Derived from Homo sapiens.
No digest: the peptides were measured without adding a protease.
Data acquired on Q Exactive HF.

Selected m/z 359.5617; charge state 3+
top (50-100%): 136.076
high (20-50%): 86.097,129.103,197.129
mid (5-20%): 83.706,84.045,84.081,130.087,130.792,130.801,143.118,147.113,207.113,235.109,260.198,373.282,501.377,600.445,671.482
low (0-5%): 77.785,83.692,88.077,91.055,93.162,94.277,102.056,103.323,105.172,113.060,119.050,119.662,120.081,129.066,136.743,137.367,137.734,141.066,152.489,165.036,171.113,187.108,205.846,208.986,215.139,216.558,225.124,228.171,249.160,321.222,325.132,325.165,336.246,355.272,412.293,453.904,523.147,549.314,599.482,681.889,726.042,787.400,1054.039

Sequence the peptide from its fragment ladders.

The precursor ion at m/z 359.5617 carries charge 3+, so its neutral mass is 1075.663 Da.

Start at 19.018 (water plus a proton) and follow the y series from the C-terminus:
y1 147.113: +128.095 = K
y2 260.198: +113.085 = L/I
y3 373.282: +113.084 = L/I
y4 501.377: +128.095 = K
y5 600.445: +99.068 = V
y6 671.482: +71.037 = A
From the end of the y ladder to the whole peptide (MH+): 405.19 = residues not identified by this step

Result: <gap 405.19>AVKLLK, incomplete where a mass is shown. L is written for L/I.

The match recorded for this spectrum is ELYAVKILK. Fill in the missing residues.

Gap 405.19 -> ELY (405.190)
Whole peptide: calculated 1075.664 Da, measured 1075.663.

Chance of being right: 99%
Annotated peaks:
147.113: y1
260.198: y2
373.282: y3
501.377: y4
600.445: y5
671.482: y6
336.246: y6++
129.103: y1-H2O
130.087: y1-NH3
355.272: y3-H2O
225.124: b2-H2O
102.056: a1
215.139: a2
143.118: internal AV-CO
171.113: internal AV
207.113: internal YA-CO
228.171: internal VK
235.109: internal YA
412.293: internal AVKI
84.045: Imm-E-H2O
84.081: Imm-K-NH3
86.097: Imm-L/I
136.076: Imm-Y